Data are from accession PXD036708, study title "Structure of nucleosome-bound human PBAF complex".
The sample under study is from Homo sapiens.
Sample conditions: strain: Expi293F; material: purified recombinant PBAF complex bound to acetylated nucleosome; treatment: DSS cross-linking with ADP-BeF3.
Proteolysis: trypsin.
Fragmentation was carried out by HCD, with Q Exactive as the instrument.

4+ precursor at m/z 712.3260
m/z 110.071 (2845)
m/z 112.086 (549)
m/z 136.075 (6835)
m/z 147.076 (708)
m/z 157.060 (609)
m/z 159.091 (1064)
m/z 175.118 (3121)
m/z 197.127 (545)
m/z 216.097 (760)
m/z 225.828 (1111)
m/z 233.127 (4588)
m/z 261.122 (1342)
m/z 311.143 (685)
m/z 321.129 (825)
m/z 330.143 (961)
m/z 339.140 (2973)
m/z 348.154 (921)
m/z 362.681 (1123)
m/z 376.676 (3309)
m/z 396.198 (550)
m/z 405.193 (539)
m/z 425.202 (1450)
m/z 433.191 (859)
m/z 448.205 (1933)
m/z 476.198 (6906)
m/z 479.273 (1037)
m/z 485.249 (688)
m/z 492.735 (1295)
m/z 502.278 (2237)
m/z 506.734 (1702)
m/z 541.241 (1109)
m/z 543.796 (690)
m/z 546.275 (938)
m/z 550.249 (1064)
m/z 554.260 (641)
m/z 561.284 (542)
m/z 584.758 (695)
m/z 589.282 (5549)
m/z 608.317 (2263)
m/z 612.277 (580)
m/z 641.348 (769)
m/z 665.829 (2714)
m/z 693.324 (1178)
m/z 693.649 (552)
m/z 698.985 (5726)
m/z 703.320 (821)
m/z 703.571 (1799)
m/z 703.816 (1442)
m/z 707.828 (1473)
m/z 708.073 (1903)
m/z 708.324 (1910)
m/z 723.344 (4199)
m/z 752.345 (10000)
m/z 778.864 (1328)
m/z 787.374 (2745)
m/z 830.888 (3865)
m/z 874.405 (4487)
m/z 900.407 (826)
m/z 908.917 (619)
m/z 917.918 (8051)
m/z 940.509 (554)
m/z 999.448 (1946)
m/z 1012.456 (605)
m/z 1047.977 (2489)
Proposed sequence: [Carbamyl]-ASHHIYPYSSSQDDEEWLRPVMR
Assignment confidence: fairly high, 90%
Modified residues: carbamylation on the N-terminus; Formula: C124H180N36O40S; Monoisotopic mass: 2845.2878 Da; Mass error: -4.5 ppm; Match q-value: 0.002; Observed mass: 2845.275 Da
Fragment annotation:
mz,ion
110.071,imm(H)
112.086,imm(R-17)
136.075,imm(Y)
159.091,imm(W)
175.118,y1
197.127,internal PV
216.097,internal SQ
233.127,internal YP-28
261.122,internal YP
311.143,a3
321.129,b3-18
330.143,internal PYS-18
339.140,b3
348.154,internal PYS
376.676,b6^2
425.202,b7^2
448.205,a4
476.198,b4
479.273,y7^2
485.249,y4-17
502.278,y4
506.734,b8^2
541.241,b9-18^2
543.796,y8^2
550.249,b9^2
554.260,y13^3
561.284,a5
584.758,b10-18^2
589.282,b5
608.317,y9^2
612.277,y15^3
641.348,y5-17
665.829,y10^2
698.985,y17^3
707.828,p-18^4
708.073,p-17^4
708.324,p-17^4 isotope
723.344,y11^2
752.345,b6
778.864,y12-17^2
787.374,y12^2
830.888,y13^2
874.405,y14^2
908.917,y15-18^2
917.918,y15^2
940.509,y7-17
999.448,y16^2
1012.456,b8
1047.977,y17^2